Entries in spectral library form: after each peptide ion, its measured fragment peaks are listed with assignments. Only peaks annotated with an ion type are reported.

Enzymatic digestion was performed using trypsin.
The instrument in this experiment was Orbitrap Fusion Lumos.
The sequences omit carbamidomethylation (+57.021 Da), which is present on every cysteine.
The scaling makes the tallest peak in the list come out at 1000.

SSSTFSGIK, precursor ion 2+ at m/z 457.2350
	120.081,74 [immonium F]
	129.102,100 [y1-H2O]
	130.086,95 [y1-NH3]
	147.076,716 [a2]
	147.112,212 [y1]
	157.061,140 [b2-H2O]
	161.092,48 [internal ST-CO]
	171.076,41 [internal ST-H2O]
	175.071,375 [b2]
	189.087,49 [internal ST]
	221.129,35 [internal TF-CO]
	244.093,83 [b3-H2O]
	249.123,24 [internal TF]
	260.196,77 [y2]
	274.118,51 [internal FSG-H2O]
	292.127,43 [internal FSG]
	317.218,166 [y3]
	345.139,27 [b4-H2O]
	393.177,24 [internal TFSG]
	404.250,349 [y4]
	551.318,521 [y5]
	634.354,104 [y6-H2O]
	652.365,454 [y6]
	721.388,169 [y7-H2O]
	739.397,1000 [y7]
	808.420,45 [y8-H2O]
	826.428,179 [y8]
ID confidence: 0.99

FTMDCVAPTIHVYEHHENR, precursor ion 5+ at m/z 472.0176
	104.053,87 [immonium M]
	110.071,471 [immonium H]
	120.081,223 [immonium F]
	133.043,82 [immonium C(cam)]
	136.076,90 [immonium Y]
	143.117,74 [internal VA-CO]
	171.112,148 [internal VA]
	175.118,84 [y1]
	181.097,116 [internal PT-H2O]
	199.107,115 [internal PT]
	209.140,156 [internal HV-CO]
	221.128,127 [a2]
	231.114,96 [b2-H2O]
	237.134,175 [internal HV]
	249.123,130 [b2]
	251.150,96 [internal IH]
	267.108,40 [internal EH]
	276.064,55 [internal DC]
	289.161,188 [y2]
	348.123,65 [internal TMD]
	350.218,46 [internal IHV]
	352.197,128 [internal TIH]
	362.151,64 [b3-H2O]
	407.103,41 [internal MDC]
	418.204,187 [y3]
	449.249,72 [internal PTIH]
	477.179,39 [b4-H2O]
	495.189,164 [b4]
	506.170,39 [internal MDCV]
	529.240,67 [internal HVYE]
	534.929,51 [y13+++]
	548.318,50 [internal PTIHV]
	555.262,628 [y4]
	637.208,75 [b5-H2O]
	655.219,164 [b5]
	692.321,425 [y5]
	736.274,41 [b6-H2O]
	803.348,42 [y6-H2O]
	821.365,126 [y6]
	984.426,823 [y7]
	1083.497,614 [y8]
	1202.539,52 [y9-H2O]
	1220.553,1000 [y9]
	1333.635,304 [y10]
	1434.690,313 [y11]
	1531.739,653 [y12]
ID confidence: 0.99

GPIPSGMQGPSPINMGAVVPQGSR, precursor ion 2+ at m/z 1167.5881
	127.086,100 [a2]
	155.081,155 [b2]
	175.119,39 [y1]
	185.091,26 [internal PS]
	224.102,35 [internal PSG-H2O]
	226.118,28 [internal PQ]
	240.169,24 [a3]
	242.113,99 [internal PSG]
	250.154,32 [b3-H2O]
	268.162,37 [b3]
	319.172,44 [y3]
	325.186,24 [internal PIN]
	370.170,21 [internal QGPS]
	373.151,81 [internal PSGM]
	452.246,19 [b5]
	501.211,108 [internal PSGMQ]
	526.273,21 [y5-H2O]
	527.257,95 [y5-NH3]
	544.282,1000 [y5]
	558.229,42 [internal PSGMQG]
	612.311,35 [a7]
	640.308,27 [b7]
	643.349,213 [y6]
	751.343,21 [b8-NH3]
	768.366,48 [b8]
	797.395,28 [a9]
	813.460,66 [y8]
	825.391,35 [b9]
	870.477,253 [y9]
	1001.515,166 [y10]
	1115.559,281 [y11]
	1228.635,34 [y12]
	1325.694,391 [y13]
	1412.721,19 [y14]
	1413.736,26 [y14 iso1]
	1509.777,325 [y15]
	1677.825,64 [y17-NH3]
ID confidence: 0.99